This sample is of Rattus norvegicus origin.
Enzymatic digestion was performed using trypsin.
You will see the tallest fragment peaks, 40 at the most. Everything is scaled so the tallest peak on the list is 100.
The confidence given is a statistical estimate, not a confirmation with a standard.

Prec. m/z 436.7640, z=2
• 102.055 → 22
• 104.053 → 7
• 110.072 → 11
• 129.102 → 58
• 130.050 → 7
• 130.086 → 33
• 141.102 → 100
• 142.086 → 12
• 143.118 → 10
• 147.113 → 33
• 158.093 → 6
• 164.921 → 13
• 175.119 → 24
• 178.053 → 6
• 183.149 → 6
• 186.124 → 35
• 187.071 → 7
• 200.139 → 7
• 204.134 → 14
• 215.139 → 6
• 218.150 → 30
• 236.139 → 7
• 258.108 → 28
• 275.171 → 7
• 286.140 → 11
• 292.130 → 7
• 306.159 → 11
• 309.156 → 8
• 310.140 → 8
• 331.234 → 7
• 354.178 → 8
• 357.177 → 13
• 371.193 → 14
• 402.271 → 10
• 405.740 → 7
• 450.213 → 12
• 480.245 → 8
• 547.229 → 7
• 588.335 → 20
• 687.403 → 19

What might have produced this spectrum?
#1 [+57.0215]-KVADALAK - high

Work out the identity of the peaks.
y1-H2O 129.102, y1-NH3 130.086, y1 147.113, b1 186.124, y2-H2O 200.139, y2 218.150, int ADA 258.108, int VAD 286.140, y3 331.234, int VADA 357.177, int ADAL 371.193, y4 402.271, y6 588.335, y7 687.403

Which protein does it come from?
Hemoglobin subunit alpha-1/2 (Hba1, P01946), residues 62 to 69; the same sequence is also encoded elsewhere (other genes: 4).

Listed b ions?
b1.

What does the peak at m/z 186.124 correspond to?
The identity of the m/z 186.124 peak is b1: the first residue (K), charge 1+.

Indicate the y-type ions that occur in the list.
y1, y2, y3, y4, y6 and y7.